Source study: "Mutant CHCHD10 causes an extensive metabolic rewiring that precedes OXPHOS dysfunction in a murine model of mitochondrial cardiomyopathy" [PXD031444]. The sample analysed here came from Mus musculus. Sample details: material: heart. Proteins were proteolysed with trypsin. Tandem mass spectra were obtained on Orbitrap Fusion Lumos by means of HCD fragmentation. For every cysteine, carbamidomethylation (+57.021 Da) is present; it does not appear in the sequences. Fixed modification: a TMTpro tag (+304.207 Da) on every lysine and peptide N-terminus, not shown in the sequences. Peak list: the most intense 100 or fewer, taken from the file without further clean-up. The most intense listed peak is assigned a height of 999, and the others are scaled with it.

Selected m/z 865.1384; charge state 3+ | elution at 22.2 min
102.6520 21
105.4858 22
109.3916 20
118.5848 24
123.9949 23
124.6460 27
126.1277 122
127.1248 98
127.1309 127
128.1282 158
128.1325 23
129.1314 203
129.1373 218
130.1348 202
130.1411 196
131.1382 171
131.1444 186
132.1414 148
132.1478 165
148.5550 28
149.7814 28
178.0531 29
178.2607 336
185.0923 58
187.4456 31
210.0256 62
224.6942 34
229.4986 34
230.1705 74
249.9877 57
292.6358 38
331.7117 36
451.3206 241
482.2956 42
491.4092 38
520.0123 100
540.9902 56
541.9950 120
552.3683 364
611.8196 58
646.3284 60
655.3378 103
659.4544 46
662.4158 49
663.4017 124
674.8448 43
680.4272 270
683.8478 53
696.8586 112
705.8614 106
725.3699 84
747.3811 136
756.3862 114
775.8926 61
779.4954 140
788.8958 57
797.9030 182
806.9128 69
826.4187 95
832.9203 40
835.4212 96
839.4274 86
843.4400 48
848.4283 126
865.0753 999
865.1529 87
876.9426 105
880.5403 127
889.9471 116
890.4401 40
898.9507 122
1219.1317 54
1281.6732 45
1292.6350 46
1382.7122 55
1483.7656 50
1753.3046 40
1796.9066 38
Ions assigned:
mz,ion
451.32,y1 +K
552.37,y2 +T
680.43,y3 +Q
779.50,y4 +V
880.54,y5 +T
611.82,b9^2
655.34,b10^2 +S
705.86,b11^2 +T
756.39,b12^2 +T
806.91,b13^2 +T
662.42,y3-H2O
663.40,y3-NH3
331.71,y3-H2O^2
482.30,y6-H2O^2
1292.64,b10-NH3
646.33,b10-H2O^2
696.86,b11-H2O^2
747.38,b12-H2O^2
797.90,b13-H2O^2
848.43,b14-H2O^2
1796.91,b15-H2O
898.95,b15-H2O^2
126.13,reporter
127.12,reporter
127.13,reporter
128.13,reporter
128.13,reporter
129.13,reporter
129.14,reporter
130.13,reporter
130.14,reporter
131.14,reporter
131.14,reporter
132.14,reporter
132.15,reporter
Leading candidate: RLENGSSSSSTTTTTVQTK [secure]
PTMs: only the fixed ones
Chemical formula: C94[13C]14H187N27[15N]4O41
Monoisotopic mass: 2592.3852 Da
Mass error: +3.2 ppm
Matched intensity: 57%
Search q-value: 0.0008
Measured neutral mass: 2592.393 Da
Stretches of unproven order: R1-S9